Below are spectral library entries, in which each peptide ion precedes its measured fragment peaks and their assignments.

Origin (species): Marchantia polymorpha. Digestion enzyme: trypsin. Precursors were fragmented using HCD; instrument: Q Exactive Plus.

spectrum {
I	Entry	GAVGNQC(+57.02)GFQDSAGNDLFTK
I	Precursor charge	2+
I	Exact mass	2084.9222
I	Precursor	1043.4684
peak_mz | Intensity | annotation
101.071 | 0.203 | a2
120.081 | 0.156 | immonium F
129.102 | 0.328 | y1-H2O
130.086 | 0.216 | y1-NH3
147.112 | 0.440 | y1
175.118 | 0.152 | 
183.112 | 0.179 | 
228.133 | 0.341 | b3
230.150 | 0.123 | y2-H2O
243.107 | 0.263 | int. NQ
248.160 | 0.994 | y2
266.503 | 0.129 | 
271.139 | 0.154 | int. VGN
283.102 | 0.287 | 
300.129 | 0.279 | int. GNQ
348.824 | 0.139 | 
354.177 | 0.203 | 
356.193 | 0.124 | 
382.172 | 0.541 | b5-NH3
395.227 | 0.880 | y3
399.197 | 0.318 | b5
473.396 | 0.148 | 
473.664 | 0.121 | 
493.197 | 0.194 | 
508.311 | 0.483 | y4
510.228 | 0.617 | b6-NH3
527.255 | 0.384 | b6
588.208 | 0.137 | 
593.673 | 0.134 | 
623.337 | 0.282 | y5
660.342 | 0.138 | 
670.255 | 0.277 | b7-NH3
683.234 | 0.124 | 
687.283 | 0.171 | b7
697.357 | 0.136 | 
737.376 | 0.248 | y6
771.328 | 0.163 | y14-H2O++
794.402 | 0.886 | y7
844.351 | 0.172 | 
865.436 | 0.608 | y8
874.331 | 0.132 | 
930.933 | 0.121 | 
952.466 | 0.811 | y9
961.495 | 0.168 | 
971.429 | 0.137 | 
979.435 | 0.164 | y18++
1026.439 | 0.129 | 
1034.973 | 0.197 | 
1066.821 | 0.151 | 
1067.487 | 0.792 | y10
1117.589 | 0.203 | 
1134.452 | 0.157 | b11
1178.528 | 0.442 | y11-NH3
1195.556 | 0.579 | y11
1245.661 | 0.194 | 
1342.636 | 0.485 | y12
1343.622 | 0.131 | 
1373.694 | 0.474 | 
1399.654 | 1.000 | y13
1542.630 | 0.238 | y14-NH3
1559.683 | 0.998 | y14
1560.649 | 0.467 | 
1670.678 | 0.142 | 
1688.704 | 0.192 | 
}
Confidence: secure, 99%

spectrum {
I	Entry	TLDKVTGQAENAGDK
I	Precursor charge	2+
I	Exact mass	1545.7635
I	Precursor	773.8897
peak_mz | Intensity | annotation
115.786 | 0.038 | 
121.057 | 0.043 | 
129.102 | 0.423 | y1-H2O
130.086 | 0.104 | y1-NH3
141.277 | 0.049 | 
147.112 | 0.155 | y1
170.531 | 0.039 | 
175.119 | 0.057 | 
187.144 | 0.348 | a2
215.138 | 0.180 | b2
226.118 | 0.228 | 
244.129 | 0.450 | y2-H2O
262.137 | 0.060 | y2
266.566 | 0.055 | 
281.826 | 0.043 | 
318.555 | 0.039 | 
319.159 | 0.153 | y3
329.191 | 0.055 | 
330.162 | 0.177 | b3
343.194 | 0.132 | int. DKV
344.118 | 0.050 | 
390.196 | 0.114 | y4
429.210 | 0.061 | 
431.230 | 0.045 | 
457.202 | 0.083 | 
458.254 | 0.174 | b4
504.237 | 0.139 | y5
511.317 | 0.047 | 
529.330 | 0.054 | a5
539.319 | 0.194 | b5-H2O
557.243 | 0.052 | 
557.326 | 0.433 | b5
609.311 | 0.205 | y12++
609.799 | 0.064 | 
633.273 | 0.067 | y6
645.284 | 0.355 | 
658.379 | 0.095 | b6
666.820 | 0.339 | y13++
682.374 | 0.055 | 
682.779 | 0.055 | 
704.319 | 0.197 | y7
723.353 | 0.045 | y14++
728.355 | 0.046 | 
751.383 | 0.117 | 
755.395 | 0.055 | 
756.382 | 0.071 | 
757.341 | 0.046 | 
764.870 | 0.120 | precursor-H2O++
765.367 | 0.160 | precursor-NH3++
862.927 | 0.043 | 
889.400 | 0.356 | y9
902.735 | 0.049 | 
972.427 | 0.052 | y10-H2O
973.412 | 0.079 | y10-NH3
981.925 | 0.141 | 
990.444 | 1.000 | y10
1068.382 | 0.055 | 
1089.513 | 0.469 | y11
1090.497 | 0.083 | 
1141.495 | 0.064 | 
1217.591 | 0.059 | y12
1332.608 | 0.125 | 
1400.558 | 0.045 | 
1575.408 | 0.051 | 
}
Confidence: secure, 99%

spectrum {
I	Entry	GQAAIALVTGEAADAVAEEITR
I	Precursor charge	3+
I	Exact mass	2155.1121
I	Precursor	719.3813
peak_mz | Intensity | annotation
101.071 | 0.037 | immonium Q
102.055 | 0.038 | immonium E
120.081 | 0.161 | 
129.102 | 0.073 | 
143.117 | 0.039 | 
147.112 | 0.044 | 
159.076 | 0.038 | 
169.060 | 0.048 | b2-NH3
171.112 | 0.040 | 
175.119 | 0.129 | y1
185.127 | 0.037 | 
186.087 | 0.148 | b2
187.070 | 0.059 | 
195.148 | 0.042 | 
221.127 | 0.144 | 
228.133 | 0.035 | 
249.122 | 0.085 | 
257.122 | 0.103 | b3
258.107 | 0.072 | int. GEA
273.123 | 0.036 | 
276.164 | 0.054 | y2
284.122 | 0.053 | 
288.116 | 0.044 | int. TGE
311.132 | 0.038 | b4-NH3
320.123 | 0.063 | 
327.200 | 0.035 | int. AAIA
328.160 | 0.121 | b4
348.099 | 0.034 | 
359.153 | 0.042 | int. TGEA
399.198 | 0.037 | 
421.169 | 0.094 | 
421.744 | 0.046 | 
424.218 | 0.039 | b5-NH3
441.243 | 0.048 | b5
446.421 | 0.035 | 
495.256 | 0.035 | b6-NH3
504.238 | 0.035 | 
506.305 | 0.062 | 
512.279 | 0.064 | b6
518.293 | 0.130 | y4
559.212 | 0.068 | 
577.215 | 0.049 | 
620.347 | 0.216 | 
625.361 | 0.054 | b7
644.281 | 0.036 | 
647.333 | 0.208 | y5
724.428 | 0.079 | b8
733.432 | 0.248 | 
759.476 | 0.037 | 
797.353 | 0.045 | 
817.443 | 0.202 | y7
825.481 | 0.037 | b9
842.484 | 1.000 | 
888.469 | 0.081 | y8
929.510 | 0.081 | 
1003.498 | 0.182 | y9
1017.542 | 0.042 | 
1074.543 | 0.135 | y10
1145.569 | 0.048 | y11
1331.606 | 0.036 | 
1432.658 | 0.079 | y14
1892.982 | 0.039 | 
1895.045 | 0.046 | 
1897.051 | 0.044 | 
}
Confidence: secure, 99%

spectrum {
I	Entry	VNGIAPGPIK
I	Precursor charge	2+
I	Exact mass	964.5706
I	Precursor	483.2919
peak_mz | Intensity | annotation
103.054 | 0.031 | 
117.102 | 0.024 | 
119.049 | 0.021 | 
120.081 | 1.000 | 
129.102 | 0.181 | y1-H2O
130.086 | 0.088 | y1-NH3
136.075 | 0.295 | 
143.118 | 0.023 | 
147.113 | 0.193 | y1
152.070 | 0.039 | 
157.097 | 0.030 | 
169.097 | 0.051 | 
172.071 | 0.025 | 
175.118 | 0.027 | 
186.123 | 0.073 | a2
191.118 | 0.033 | 
193.097 | 0.126 | 
197.092 | 0.045 | b2-NH3
201.123 | 0.020 | 
214.118 | 0.128 | b2
217.097 | 0.106 | 
218.150 | 0.019 | 
221.092 | 0.034 | 
230.077 | 0.072 | 
235.107 | 0.133 | 
240.133 | 0.021 | 
263.102 | 0.093 | 
271.140 | 0.062 | b3
285.155 | 0.023 | int. NGI
301.149 | 0.018 | 
310.176 | 0.115 | 
315.133 | 0.031 | 
326.170 | 0.079 | 
329.145 | 0.123 | 
337.222 | 0.033 | 
339.201 | 0.092 | int. GIAP
357.249 | 0.024 | y3
365.219 | 0.029 | int. PGPI
377.142 | 0.049 | 
377.184 | 0.022 | 
414.270 | 0.037 | y4
460.313 | 0.019 | 
473.237 | 0.020 | 
489.233 | 0.125 | 
492.207 | 0.018 | 
511.323 | 0.233 | y5
575.340 | 0.029 | 
582.359 | 0.191 | y6
588.304 | 0.029 | 
616.367 | 0.027 | 
652.293 | 0.019 | 
686.349 | 0.018 | 
695.446 | 0.019 | y7
702.344 | 0.086 | 
745.411 | 0.034 | 
752.465 | 0.127 | y8
780.480 | 0.025 | 
800.346 | 0.023 | 
801.375 | 0.039 | 
808.381 | 0.022 | 
817.371 | 0.135 | 
831.473 | 0.018 | 
849.479 | 0.019 | y9-NH3
866.509 | 0.071 | y9
}
Confidence: secure, 99%

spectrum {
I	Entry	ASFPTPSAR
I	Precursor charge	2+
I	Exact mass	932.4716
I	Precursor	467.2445
peak_mz | Intensity | annotation
102.055 | 0.027 | 
104.053 | 0.024 | 
120.081 | 1.000 | immonium F
129.102 | 0.064 | 
130.086 | 0.032 | 
131.081 | 0.039 | a2
136.076 | 0.083 | 
141.066 | 0.025 | b2-H2O
147.113 | 0.063 | 
159.076 | 0.059 | b2
169.097 | 0.026 | 
171.113 | 0.096 | int. PT-CO
173.129 | 0.053 | 
175.119 | 0.103 | y1
185.092 | 0.024 | int. PS
185.164 | 0.035 | 
186.124 | 0.073 | 
187.144 | 0.104 | 
196.145 | 0.020 | 
197.092 | 0.022 | 
197.128 | 0.033 | 
199.108 | 0.170 | int. PT
201.123 | 0.041 | 
204.135 | 0.027 | 
207.113 | 0.024 | y4-NH3++
214.118 | 0.083 | 
215.139 | 0.069 | 
215.624 | 0.056 | y4++
217.134 | 0.025 | int. FP-CO
232.140 | 0.027 | 
245.128 | 0.020 | int. FP
257.142 | 0.047 | y5-H2O++
266.148 | 0.022 | y5++
288.134 | 0.086 | b3-H2O
305.669 | 0.024 | y6-H2O++
314.674 | 0.248 | y6++
329.192 | 0.019 | 
373.209 | 0.032 | 
388.208 | 0.078 | y7++
395.205 | 0.038 | 
398.241 | 0.019 | 
413.214 | 0.034 | y4-NH3
418.216 | 0.032 | 
430.240 | 0.377 | y4
448.250 | 0.023 | 
450.217 | 0.026 | 
459.271 | 0.030 | 
508.293 | 0.031 | 
531.288 | 0.123 | y5
541.272 | 0.034 | 
574.295 | 0.043 | 
584.314 | 0.024 | 
603.371 | 0.033 | 
607.357 | 0.025 | 
610.330 | 0.053 | y6-H2O
611.316 | 0.019 | y6-NH3
628.341 | 0.760 | y6
674.375 | 0.018 | 
687.377 | 0.027 | 
690.374 | 0.022 | 
709.323 | 0.020 | 
722.381 | 0.018 | 
734.349 | 0.040 | 
775.407 | 0.056 | y7
}
Confidence: secure, 99%